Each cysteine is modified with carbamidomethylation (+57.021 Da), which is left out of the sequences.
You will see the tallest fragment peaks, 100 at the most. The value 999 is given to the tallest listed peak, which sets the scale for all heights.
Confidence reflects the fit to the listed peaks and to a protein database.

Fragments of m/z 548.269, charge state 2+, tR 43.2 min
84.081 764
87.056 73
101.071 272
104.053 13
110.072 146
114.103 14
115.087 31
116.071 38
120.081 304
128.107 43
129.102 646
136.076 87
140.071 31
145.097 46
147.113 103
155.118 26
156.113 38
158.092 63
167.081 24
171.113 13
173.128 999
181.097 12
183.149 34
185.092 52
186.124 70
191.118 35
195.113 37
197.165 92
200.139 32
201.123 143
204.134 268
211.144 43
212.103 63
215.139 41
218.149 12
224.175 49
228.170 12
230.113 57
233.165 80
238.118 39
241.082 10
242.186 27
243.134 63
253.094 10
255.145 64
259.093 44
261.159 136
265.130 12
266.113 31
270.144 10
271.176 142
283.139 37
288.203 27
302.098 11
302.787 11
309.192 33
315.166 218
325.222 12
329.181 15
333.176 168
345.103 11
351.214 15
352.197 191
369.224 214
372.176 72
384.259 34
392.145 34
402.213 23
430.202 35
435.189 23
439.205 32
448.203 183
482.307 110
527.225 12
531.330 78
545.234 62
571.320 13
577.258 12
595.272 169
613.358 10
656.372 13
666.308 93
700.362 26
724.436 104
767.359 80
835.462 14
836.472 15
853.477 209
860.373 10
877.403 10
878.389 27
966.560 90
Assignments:
mz,ion
84.081,K-NH3 immonium
101.071,Q immonium
120.081,F immonium
129.102,y(1)-H2O
147.113,y(1)
173.128,a(2)
186.124,y(2)-H2O
201.123,b(2)
204.134,y(2)
302.098,internal DEG
315.166,y(3)-H2O
329.181,b(3)
333.176,y(3)
392.145,internal FDE
435.189,internal TAFD
439.205,y(8)-H2O(2+)
448.203,y(4)
577.258,y(5)-H2O
595.272,y(5)
666.308,y(6)
767.359,y(7)
877.403,y(8)-H2O
878.389,y(8)-NH3
Peptide call: SLQTAFDEGK
Probability correct: 99%
Other possibilities: -
Modifications: none
Calculated mass: 1094.5244 Da
Share of listed intensity explained: 58%
Peptide ends: one end was not made by the enzyme

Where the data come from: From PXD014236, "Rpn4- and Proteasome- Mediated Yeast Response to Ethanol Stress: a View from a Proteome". This sample is of Saccharomyces cerevisiae origin. Cells lysed by sonication in ProteaseMAX, reduced, alkylated, trypsin digested, desalted on Oasis HLB. Nano LC C18 (120 min gradient) on Q Exactive HF, DDA top 15. Sample details: medium: YPD. The sample was digested using trypsin. Measured on Q Exactive HF.